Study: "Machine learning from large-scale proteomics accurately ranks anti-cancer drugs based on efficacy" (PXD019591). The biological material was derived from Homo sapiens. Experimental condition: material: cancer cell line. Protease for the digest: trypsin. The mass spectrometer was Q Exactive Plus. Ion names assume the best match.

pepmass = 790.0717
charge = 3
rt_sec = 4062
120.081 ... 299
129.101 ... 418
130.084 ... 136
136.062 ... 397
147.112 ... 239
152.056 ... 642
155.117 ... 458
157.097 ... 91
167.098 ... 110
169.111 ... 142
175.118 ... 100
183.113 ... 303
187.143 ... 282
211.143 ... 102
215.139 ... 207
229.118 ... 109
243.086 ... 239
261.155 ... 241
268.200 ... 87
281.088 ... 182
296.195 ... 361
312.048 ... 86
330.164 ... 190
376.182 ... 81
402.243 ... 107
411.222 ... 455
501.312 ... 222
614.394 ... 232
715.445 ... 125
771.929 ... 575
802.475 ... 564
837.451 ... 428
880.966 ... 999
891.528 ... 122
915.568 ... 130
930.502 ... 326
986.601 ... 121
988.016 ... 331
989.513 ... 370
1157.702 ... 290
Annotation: 147.112 y1 | 187.143 y3^2 | 1157.702 y10 | 771.929 y14^2 | 837.451 y15^2 | 880.966 y16^2 | 930.502 y17^2 | 988.016 y18^2 | 281.088 b2 | 129.101 y1-H2O | 130.084 y1-NH3 | 183.113 b2-H3PO4 | 296.195 b3-H3PO4 | 411.222 b4-H3PO4 | 211.143 internal PL | 229.118 internal LD | 120.081 F immonium
Candidate sequences:
- S(ph)ILDVSMGAQEPSRPLFSLIK (0.90)
Mods: phosphorylation on S1 | Formula: C102H171N26O34PS | Calculated monoisotopic mass: 2367.1909 Da | Mass error: +1.0 ppm | Explained intensity: 54% | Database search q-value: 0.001 | Protein match: Tumor necrosis factor alpha-induced protein 2 (TNFAIP2, Q03169) | Protein positions: 632-652 | Residues the ladder does not order: S1-I2, G8-E11, P12-S18
Looks chimeric with: KPLVIIAEDVDGEALSTLVLNR (3+), giving 175.118 y1 | 402.243 y3 | 501.312 y4 | 614.394 y5 | 715.445 y6 | 802.475 y7 | 986.601 y9